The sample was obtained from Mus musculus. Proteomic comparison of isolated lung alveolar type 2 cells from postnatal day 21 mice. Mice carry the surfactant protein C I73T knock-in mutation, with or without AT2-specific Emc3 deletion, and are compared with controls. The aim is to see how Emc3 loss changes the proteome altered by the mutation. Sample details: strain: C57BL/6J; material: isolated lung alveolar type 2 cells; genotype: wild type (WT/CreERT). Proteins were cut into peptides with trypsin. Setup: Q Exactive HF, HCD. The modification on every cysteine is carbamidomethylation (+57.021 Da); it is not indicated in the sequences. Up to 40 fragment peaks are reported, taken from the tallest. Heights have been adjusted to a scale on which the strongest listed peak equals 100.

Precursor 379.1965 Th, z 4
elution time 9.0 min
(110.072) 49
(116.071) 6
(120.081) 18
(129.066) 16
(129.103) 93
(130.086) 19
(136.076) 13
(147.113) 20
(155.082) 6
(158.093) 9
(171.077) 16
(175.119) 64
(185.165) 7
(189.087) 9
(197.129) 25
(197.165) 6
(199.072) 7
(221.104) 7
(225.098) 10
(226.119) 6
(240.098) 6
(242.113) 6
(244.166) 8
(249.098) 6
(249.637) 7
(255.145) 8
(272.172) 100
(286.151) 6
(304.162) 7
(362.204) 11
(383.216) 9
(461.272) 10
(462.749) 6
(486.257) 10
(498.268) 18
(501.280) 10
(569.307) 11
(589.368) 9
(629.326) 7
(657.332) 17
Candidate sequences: {"NSEQIESHKVTNK": 0.90}
Modified residues: none; Precursor error: +2.4 ppm; Explained intensity: 36%; Bonds covered: 4 of 12; Precursor neutral mass: 1512.757 Da; Order taken from the database: N1-H8, T11-N12
Fragment ions: imm(H) = 110.072, y1-H2O = 129.103, y1-NH3 = 130.086, y1 = 147.113, y5+++ = 197.129, y3 = 362.204, y4 = 461.272, y8-H2O++ = 462.749, y5 = 589.368